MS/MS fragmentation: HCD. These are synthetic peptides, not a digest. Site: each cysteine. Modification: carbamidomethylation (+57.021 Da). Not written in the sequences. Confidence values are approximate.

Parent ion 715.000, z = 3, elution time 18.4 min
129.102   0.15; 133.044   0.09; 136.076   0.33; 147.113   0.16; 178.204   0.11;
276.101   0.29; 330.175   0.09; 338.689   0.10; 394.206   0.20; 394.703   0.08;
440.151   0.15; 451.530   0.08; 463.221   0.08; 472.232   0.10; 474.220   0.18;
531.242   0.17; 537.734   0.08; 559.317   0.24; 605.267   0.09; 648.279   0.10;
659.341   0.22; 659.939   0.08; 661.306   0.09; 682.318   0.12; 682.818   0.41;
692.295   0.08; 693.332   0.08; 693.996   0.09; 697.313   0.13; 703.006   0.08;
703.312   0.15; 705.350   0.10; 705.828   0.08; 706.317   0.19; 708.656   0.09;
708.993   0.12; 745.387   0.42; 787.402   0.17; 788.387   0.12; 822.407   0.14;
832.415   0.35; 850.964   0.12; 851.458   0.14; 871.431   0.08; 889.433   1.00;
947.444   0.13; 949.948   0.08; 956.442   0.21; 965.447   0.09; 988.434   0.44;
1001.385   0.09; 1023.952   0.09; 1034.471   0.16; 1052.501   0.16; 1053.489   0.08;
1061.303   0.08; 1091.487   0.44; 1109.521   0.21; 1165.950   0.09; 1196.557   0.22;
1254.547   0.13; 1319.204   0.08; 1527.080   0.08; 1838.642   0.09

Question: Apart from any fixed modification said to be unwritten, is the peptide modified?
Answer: None.

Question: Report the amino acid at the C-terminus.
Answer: Lysine, written K.

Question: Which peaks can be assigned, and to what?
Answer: 147.113 -> y1, 559.317 -> y6, 745.387 -> y8, 832.415 -> y9, 889.433 -> y10, 1052.501 -> y11, 1109.521 -> y12, 1196.557 -> y13, 659.341 -> b6, 330.175 -> b6 2+, 787.402 -> b7, 394.206 -> b7 2+, 947.444 -> b8, 474.220 -> b8 2+, 1034.471 -> b9, 1091.487 -> b10, 1254.547 -> b11, 129.102 -> y1-H2O, 871.431 -> y10-H2O, 537.734 -> b10-NH3 2+, 708.993 -> precursor-H2O 3+, 133.044 -> immonium C(cam), 136.076 -> immonium Y

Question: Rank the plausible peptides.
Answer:
1. TRVSTNQCSGYGSGEGGNAIK: firm

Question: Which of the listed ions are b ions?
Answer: b6, b7, b8, b9, b10 and b11.

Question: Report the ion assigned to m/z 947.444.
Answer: m/z 947.444: b8, the first 8 residues (TRVSTNQC), charge 1+.

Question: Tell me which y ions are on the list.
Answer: y1, y6, y8, y9, y10, y11, y12 and y13.

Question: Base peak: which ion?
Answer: Assignment for m/z 889.433: y10, i.e. the last 10 residues (GSGEGGNAIK), charge 1+.